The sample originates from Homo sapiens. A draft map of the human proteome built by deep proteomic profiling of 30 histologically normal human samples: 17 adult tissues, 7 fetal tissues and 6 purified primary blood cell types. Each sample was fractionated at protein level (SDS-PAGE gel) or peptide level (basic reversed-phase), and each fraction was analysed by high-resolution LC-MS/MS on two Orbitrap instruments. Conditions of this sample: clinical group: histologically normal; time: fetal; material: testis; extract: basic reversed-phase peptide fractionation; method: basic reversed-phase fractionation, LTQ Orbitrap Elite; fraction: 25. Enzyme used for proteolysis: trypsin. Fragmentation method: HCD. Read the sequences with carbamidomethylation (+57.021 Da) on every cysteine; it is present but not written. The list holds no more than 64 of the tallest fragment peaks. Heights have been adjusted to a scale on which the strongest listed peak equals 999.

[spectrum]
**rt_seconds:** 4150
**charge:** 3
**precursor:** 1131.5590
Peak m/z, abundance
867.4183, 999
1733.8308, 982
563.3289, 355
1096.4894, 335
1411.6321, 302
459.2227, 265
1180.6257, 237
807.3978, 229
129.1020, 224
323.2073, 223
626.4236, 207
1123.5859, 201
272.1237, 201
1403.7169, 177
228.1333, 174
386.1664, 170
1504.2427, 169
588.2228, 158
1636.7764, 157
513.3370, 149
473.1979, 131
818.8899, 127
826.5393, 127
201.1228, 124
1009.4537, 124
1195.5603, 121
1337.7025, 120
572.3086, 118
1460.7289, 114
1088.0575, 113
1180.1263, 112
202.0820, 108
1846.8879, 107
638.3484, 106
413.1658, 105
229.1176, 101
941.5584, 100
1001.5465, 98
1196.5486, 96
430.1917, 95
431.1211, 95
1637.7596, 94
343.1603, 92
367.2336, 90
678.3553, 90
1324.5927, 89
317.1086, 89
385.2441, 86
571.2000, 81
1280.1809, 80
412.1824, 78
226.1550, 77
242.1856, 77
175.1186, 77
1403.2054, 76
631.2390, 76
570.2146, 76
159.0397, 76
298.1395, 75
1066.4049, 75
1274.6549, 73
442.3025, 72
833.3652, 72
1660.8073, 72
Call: (+43.01)-DLNSDMDSILASLKLPPKSEVSSDEDIQFR, almost certain, 99%
Mods: carbamylation on the N-terminus; Explained intensity: 75%; Backbone bonds with an ion: 21 of 29; Protein: Trifunctional enzyme subunit alpha, mitochondrial (HADHA, P40939); Species: Homo sapiens
Matched peaks: 159.0397: b1; 175.1186: y1; 201.1228: SI internal; 202.0820: NS internal; 226.1550: PK internal; 228.1333: LN internal; 229.1176: EV internal; 242.1856: LK internal; 272.1237: b2; 317.1086: NSD internal; 323.2073: PPK internal; 385.2441: SILA internal; 386.1664: b3; 430.1917: LNSD internal; 442.3025: SLKL internal; 473.1979: b4; 563.3289: y4; 570.2146: b5-H2O; 571.2000: b5-NH3; 588.2228: b5; 638.3484: PPKSEV internal; 678.3553: y5; 807.3978: y6; 818.8899: y14++; 867.4183: y15++; 1009.4537: y8; 1088.0575: y19++; 1096.4894: y9; 1123.5859: y20++; 1180.1263: y21++; 1180.6257: y21++ M+1; 1195.5603: y10; 1280.1809: y23++; 1324.5927: y11; 1337.7025: y24++; 1403.2054: y25++; 1403.7169: y25++ M+1; 1411.6321: y12; 1460.7289: y26++; 1504.2427: y27++; 1636.7764: y14; 1733.8308: y15